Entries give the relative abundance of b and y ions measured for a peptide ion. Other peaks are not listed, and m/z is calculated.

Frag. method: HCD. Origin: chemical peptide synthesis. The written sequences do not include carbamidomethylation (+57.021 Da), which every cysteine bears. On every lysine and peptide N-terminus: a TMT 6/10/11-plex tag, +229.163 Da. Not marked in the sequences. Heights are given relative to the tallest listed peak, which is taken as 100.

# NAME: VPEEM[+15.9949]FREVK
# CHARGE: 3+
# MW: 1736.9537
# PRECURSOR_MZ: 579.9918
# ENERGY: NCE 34
ProductMz, Rel. Int., Ion
329.239, 100, b1
376.276, 31, y1
380.748, 3, y4++
454.282, 13, y5++
475.344, 21, y2
527.799, 17, y6++
555.334, 31, b3
567.794, 6, b7++
592.321, 24, y7++
604.387, 30, y3
632.316, 2, b8++
656.842, 2, y8++
681.850, 1, b9++
684.377, 28, b4
705.368, 70, y9++
831.412, 6, b5
$$$$

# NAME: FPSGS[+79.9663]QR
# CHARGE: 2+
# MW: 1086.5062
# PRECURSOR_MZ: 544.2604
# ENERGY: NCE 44
ProductMz, Rel. Int., Ion
175.119, 98, y1
303.178, 21, y2
377.239, 100, b1
474.291, 6, b2
561.323, 27, b3
618.345, 14, b4
$$$$

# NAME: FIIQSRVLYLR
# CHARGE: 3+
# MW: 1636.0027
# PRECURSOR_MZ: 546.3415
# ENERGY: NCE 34
ProductMz, Rel. Int., Ion
175.119, 98, y1
288.203, 8, y2
377.239, 14, b1
451.266, 22, y3
453.780, 4, y7++
487.803, 40, b6++
490.323, 57, b2
537.337, 19, b7++
564.350, 36, y4
574.351, 10, y9++
593.879, 48, b8++
603.407, 38, b3
630.893, 18, y10++
663.419, 38, y5
675.411, 100, b9++
731.465, 19, b4
731.953, 70, b10++
818.497, 4, b5
$$$$

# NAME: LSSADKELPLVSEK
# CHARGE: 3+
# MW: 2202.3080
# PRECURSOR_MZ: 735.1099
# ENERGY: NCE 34
ProductMz, Rel. Int., Ion
343.254, 15, b1
376.276, 28, y1
430.286, 6, b2
451.281, 7, y6++
505.318, 12, y2
517.318, 6, b3
530.824, 8, b6++
588.355, 4, b4
592.350, 40, y3
595.345, 90, b7++
651.887, 100, b8++
691.419, 26, y4
700.414, 13, b9++
703.382, 44, b5
750.974, 58, y9++
756.956, 36, b10++
804.503, 9, y5
806.490, 23, b11++
808.487, 4, y10++
850.006, 6, b12++
887.522, 6, y12++
901.556, 68, y6
914.527, 5, b13++
931.038, 18, y13++
1014.640, 12, y7
1189.683, 3, b7
1302.767, 4, b8
$$$$

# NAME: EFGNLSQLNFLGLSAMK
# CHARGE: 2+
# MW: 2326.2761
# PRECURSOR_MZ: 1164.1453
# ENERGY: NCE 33
ProductMz, Rel. Int., Ion
359.213, 70, b1
376.276, 80, y1
506.281, 40, b2
507.316, 60, y2
563.303, 20, b3
578.353, 50, y3
665.385, 80, y4
677.346, 70, b4
778.469, 30, y5
790.430, 70, b5
835.491, 100, y6
877.462, 40, b6
948.575, 50, y7
1005.520, 60, b7
1095.643, 30, y8
1118.604, 50, b8
1209.686, 50, y9
1232.647, 50, b9
1322.770, 30, y10
1379.716, 30, b10
1450.829, 10, y11
1492.800, 30, b11
1537.861, 30, y12
1549.821, 10, b12
1662.905, 10, b13
$$$$

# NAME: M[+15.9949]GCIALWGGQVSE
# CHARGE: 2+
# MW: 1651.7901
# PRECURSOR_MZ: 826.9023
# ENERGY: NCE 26
ProductMz, Rel. Int., Ion
148.060, 6, y1
235.092, 12, y2
334.161, 10, y3
576.262, 11, y6
707.342, 16, b4
762.342, 8, y7
778.379, 30, b5
891.463, 100, b6
1077.542, 39, b7
1134.564, 7, b8
1319.644, 8, b10
$$$$

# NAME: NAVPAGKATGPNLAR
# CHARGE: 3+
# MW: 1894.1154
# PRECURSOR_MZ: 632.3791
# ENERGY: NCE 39
ProductMz, Rel. Int., Ion
175.119, 53, y1
246.156, 5, y2
344.213, 29, b1
415.250, 74, b2
514.319, 80, b3
548.848, 12, b7++
584.366, 16, b8++
607.364, 8, y10++
627.357, 17, y6
634.890, 19, b9++
642.883, 6, y11++
663.401, 22, b10++
682.409, 5, b5
691.409, 100, y12++
728.405, 9, y7
740.943, 14, y13++
768.949, 27, b12++
776.462, 9, y14++
799.442, 10, y8
825.491, 10, b13++
861.009, 14, b14++
1381.811, 10, y12
$$$$

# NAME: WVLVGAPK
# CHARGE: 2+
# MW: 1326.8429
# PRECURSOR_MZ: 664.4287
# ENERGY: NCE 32
ProductMz, Rel. Int., Ion
376.276, 6, y1
416.250, 58, b1
473.328, 100, y2
515.318, 63, b2
544.366, 16, y3
601.387, 84, y4
628.402, 65, b3
700.456, 47, y5
727.470, 52, b4
784.492, 24, b5
813.540, 49, y6
855.529, 40, b6
912.608, 34, y7
$$$$

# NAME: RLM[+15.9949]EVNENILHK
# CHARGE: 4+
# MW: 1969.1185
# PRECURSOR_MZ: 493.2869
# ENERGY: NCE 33
ProductMz, Rel. Int., Ion
257.171, 39, y2++
313.713, 9, y3++
370.255, 2, y4++
376.276, 36, y1
388.220, 1, b4++
427.276, 2, y5++
437.755, 4, b5++
494.776, 11, b6++
513.335, 75, y2
532.291, 2, b11+++
548.819, 3, y7++
559.297, 29, b7++
598.353, 2, y8++
616.319, 100, b8++
626.419, 18, y3
672.861, 30, b9++
729.403, 7, b10++
1231.630, 3, b8
$$$$

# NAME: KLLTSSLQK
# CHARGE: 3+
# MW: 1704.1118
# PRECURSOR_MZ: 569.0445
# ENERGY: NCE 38
ProductMz, Rel. Int., Ion
294.218, 36, b1++
350.760, 73, b2++
376.276, 73, y1
407.302, 100, b3++
457.826, 64, b4++
501.342, 55, b5++
504.334, 82, y2
544.858, 82, b6++
587.428, 27, b1
601.400, 36, b7++
617.418, 36, y3
665.429, 27, b8++
704.450, 36, y4
791.482, 45, y5
892.530, 45, y6
1005.614, 9, y7
1118.698, 9, y8
$$$$

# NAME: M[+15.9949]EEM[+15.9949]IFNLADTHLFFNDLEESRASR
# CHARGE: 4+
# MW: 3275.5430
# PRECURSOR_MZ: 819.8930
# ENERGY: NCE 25
ProductMz, Rel. Int., Ion
474.249, 40, y8++
607.967, 40, y15+++
735.852, 40, y12++
782.326, 20, b4
792.394, 40, y13++
860.924, 40, y14++
895.410, 40, b5
911.448, 20, y15++
968.961, 60, y16++
1004.480, 100, y17++
1061.022, 20, y18++
1118.043, 60, y19++
1191.577, 20, y20++
$$$$

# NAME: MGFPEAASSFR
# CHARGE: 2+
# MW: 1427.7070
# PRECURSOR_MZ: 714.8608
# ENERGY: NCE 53
ProductMz, Rel. Int., Ion
175.119, 74, y1
322.187, 14, y2
361.211, 58, b1
409.219, 7, y3
418.232, 84, b2
496.251, 4, y4
565.301, 100, b3
567.289, 4, y5
638.326, 9, y6
662.353, 3, b4
767.368, 2, y7
791.396, 29, b5
862.433, 5, b6
864.421, 3, y8
$$$$

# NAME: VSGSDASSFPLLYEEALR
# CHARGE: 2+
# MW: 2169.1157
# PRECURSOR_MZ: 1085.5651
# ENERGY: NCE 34
ProductMz, Rel. Int., Ion
175.119, 37, y1
329.239, 82, b1
359.240, 17, y3
416.271, 27, b2
473.292, 8, b3
488.283, 28, y4
560.324, 10, b4
617.325, 17, y5
675.351, 100, b5
746.388, 22, b6
780.389, 28, y6
833.420, 21, b7
893.473, 14, y7
920.452, 29, b8
1067.521, 61, b9
1103.609, 55, y9
1250.678, 33, y10
1277.657, 19, b11
1337.710, 21, y11
1390.742, 13, b12
1424.742, 15, y12
1495.779, 82, y13
1754.859, 16, y16
1841.892, 27, y17
$$$$